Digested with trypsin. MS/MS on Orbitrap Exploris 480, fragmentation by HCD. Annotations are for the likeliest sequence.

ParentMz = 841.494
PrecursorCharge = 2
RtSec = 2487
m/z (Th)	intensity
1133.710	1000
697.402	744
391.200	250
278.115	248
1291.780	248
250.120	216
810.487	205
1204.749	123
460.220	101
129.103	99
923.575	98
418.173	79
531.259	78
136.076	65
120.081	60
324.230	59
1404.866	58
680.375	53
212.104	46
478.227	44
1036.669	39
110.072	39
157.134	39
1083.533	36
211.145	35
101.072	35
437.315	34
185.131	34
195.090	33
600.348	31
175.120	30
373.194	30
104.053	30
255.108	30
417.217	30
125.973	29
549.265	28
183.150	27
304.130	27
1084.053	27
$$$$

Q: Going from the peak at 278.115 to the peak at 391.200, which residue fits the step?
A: Subtraction gives 113.085, which matches the residue mass of leucine or isoleucine (L/I) (113.084).

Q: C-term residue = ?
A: That is arginine (R).

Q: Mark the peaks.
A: 136.08 [imm Y] | 175.12 [y1] | 183.15 [int. PL-28] | 211.15 [int. PL] | 250.12 [a2] | 278.12 [b2] | 324.23 [int. PLL] | 391.20 [b3] | 437.32 [int. PLLL] | 460.22 [b4-18] | 531.26 [b5-18] | 549.27 [b5] | 600.35 [y6] | 680.38 [y7-17] | 697.40 [y7] | 810.49 [y8] | 923.58 [y9] | 1133.71 [y11] | 1204.75 [y12] | 1291.78 [y13] | 1404.87 [y14]

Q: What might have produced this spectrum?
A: NYLSAPLLLPPLGSAR [99%]

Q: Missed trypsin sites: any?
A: No missed cleavages.

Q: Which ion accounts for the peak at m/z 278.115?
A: The identity of the m/z 278.115 peak is b2: the first 2 residues (NY), charge 1+.

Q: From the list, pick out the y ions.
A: y1, y6, y7, y8, y9, y11, y12, y13 and y14.